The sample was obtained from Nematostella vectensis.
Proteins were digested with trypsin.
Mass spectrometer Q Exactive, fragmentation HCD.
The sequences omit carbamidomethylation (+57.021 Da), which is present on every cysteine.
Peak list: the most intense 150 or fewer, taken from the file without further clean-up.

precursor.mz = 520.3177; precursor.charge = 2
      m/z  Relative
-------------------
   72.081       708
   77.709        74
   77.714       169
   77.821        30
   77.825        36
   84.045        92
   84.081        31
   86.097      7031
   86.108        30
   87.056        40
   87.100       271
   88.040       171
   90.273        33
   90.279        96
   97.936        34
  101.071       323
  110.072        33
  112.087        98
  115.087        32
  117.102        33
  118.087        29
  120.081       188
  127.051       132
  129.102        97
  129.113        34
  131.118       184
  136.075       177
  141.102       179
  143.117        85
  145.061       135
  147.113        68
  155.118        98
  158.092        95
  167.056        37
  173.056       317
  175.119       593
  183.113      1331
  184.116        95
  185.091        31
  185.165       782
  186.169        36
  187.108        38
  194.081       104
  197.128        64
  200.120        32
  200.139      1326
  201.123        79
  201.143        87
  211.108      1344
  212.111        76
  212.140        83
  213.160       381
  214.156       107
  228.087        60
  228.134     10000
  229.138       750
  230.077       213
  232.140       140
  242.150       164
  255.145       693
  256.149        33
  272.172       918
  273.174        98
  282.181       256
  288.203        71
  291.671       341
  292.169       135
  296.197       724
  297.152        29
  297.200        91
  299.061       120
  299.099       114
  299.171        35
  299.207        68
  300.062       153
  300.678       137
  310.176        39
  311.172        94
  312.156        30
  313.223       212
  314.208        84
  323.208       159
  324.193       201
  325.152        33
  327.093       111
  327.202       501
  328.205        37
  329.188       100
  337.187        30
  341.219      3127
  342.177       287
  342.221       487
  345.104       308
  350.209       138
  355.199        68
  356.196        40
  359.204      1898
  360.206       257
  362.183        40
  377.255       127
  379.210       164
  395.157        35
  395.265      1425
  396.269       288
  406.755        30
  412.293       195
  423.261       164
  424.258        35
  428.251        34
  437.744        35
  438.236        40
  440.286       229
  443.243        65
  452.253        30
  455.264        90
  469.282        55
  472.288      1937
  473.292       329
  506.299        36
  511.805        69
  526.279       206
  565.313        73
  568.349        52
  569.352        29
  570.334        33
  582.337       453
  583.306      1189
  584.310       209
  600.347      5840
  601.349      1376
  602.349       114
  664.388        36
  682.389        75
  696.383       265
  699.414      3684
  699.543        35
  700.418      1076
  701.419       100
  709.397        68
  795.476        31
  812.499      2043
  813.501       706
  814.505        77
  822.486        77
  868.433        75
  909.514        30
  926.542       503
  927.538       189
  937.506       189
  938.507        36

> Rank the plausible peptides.
  LNLVQISPR: 99%

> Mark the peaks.
  175.12 y_1
  272.17 y_2
  359.20 y_3
  472.29 y_4
  600.35 y_5
  300.68 y_5^2
  699.41 y_6
  350.21 y_6^2
  812.50 y_7
  406.76 y_7^2
  926.54 y_8
  228.13 b_2
  341.22 b_3
  440.29 b_4
  568.35 b_5
  158.09 y_1-NH3
  255.15 y_2-NH3
  342.18 y_3-NH3
  455.26 y_4-NH3
  582.34 y_5-H2O
  291.67 y_5-H2O^2
  682.39 y_6-NH3
  795.48 y_7-NH3
  909.51 y_8-NH3
  211.11 b_2-NH3
  323.21 b_3-H2O
  324.19 b_3-NH3
  423.26 b_4-NH3
  200.14 a_2
  313.22 a_3
  412.29 a_4
  511.81 parent-NH3^2
  183.11 int. IS-H2O
  185.09 int. SP
  185.17 int. LV-CO
  201.12 int. IS
  213.16 int. LV
  214.16 int. QI-CO
  242.15 int. QI
  327.20 int. NLV
  428.25 int. VQIS
  72.08 imm(V)
  84.05 imm(Q-NH3)
  86.10 imm(L/I)
  87.06 imm(N)
  101.07 imm(Q)
  112.09 imm(R-NH3)
  129.11 imm(R)
  87.10 imm(L/I) isotope
  184.12 int. IS-H2O isotope
  186.17 int. LV-CO isotope
  201.14 a_2 isotope
  212.11 b_2-NH3 isotope
  229.14 b_2 isotope
  256.15 y_2-NH3 isotope
  273.17 y_2 isotope
  328.21 int. NLV isotope
  342.22 b_3 isotope
  360.21 y_3 isotope
  473.29 y_4 isotope
  569.35 b_5 isotope
  601.35 y_5 isotope
  602.35 y_5 2nd isotope
  700.42 y_6 isotope
  701.42 y_6 2nd isotope
  813.50 y_7 isotope
  814.51 y_7 2nd isotope
  927.54 y_8 isotope

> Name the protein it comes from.
Vitellogenin (NEMVEDRAFT_v1g205229, A7S177), residues 208 to 216.